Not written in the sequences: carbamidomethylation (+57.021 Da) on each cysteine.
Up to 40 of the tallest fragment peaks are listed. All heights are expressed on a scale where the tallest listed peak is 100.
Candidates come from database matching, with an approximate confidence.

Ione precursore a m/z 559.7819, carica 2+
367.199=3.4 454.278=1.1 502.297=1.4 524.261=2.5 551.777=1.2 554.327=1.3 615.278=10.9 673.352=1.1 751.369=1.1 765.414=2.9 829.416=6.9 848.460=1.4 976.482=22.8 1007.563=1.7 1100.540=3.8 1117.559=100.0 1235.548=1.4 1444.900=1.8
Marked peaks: 976.482 is y7 | 615.278 is y5 | 829.416 is y6 | 367.199 is y3 | 765.414 is y6-64 | 524.261 is y8^2+
Proposed sequence: AAFK(+86.04)TM(+15.99)YGK (high, 90%)
PTMs: hydroxyisobutyrylation on K4 and oxidation on M6; Formula: C51H79N11O15S; Backbone bonds with an ion: 5 of 8; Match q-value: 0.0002; Precursor neutral mass: 1117.549 Da; Stretches of unproven order: T5-M6, Y7-K9

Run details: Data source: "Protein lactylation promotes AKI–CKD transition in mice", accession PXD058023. The sample comes from Mus musculus. Recorded for this sample: material: kidney. Enzyme: trypsin. What were the spectra measured on? timsTOF Pro. Where isotope peaks gave a fragment's charge, it was converted to its singly charged m/z.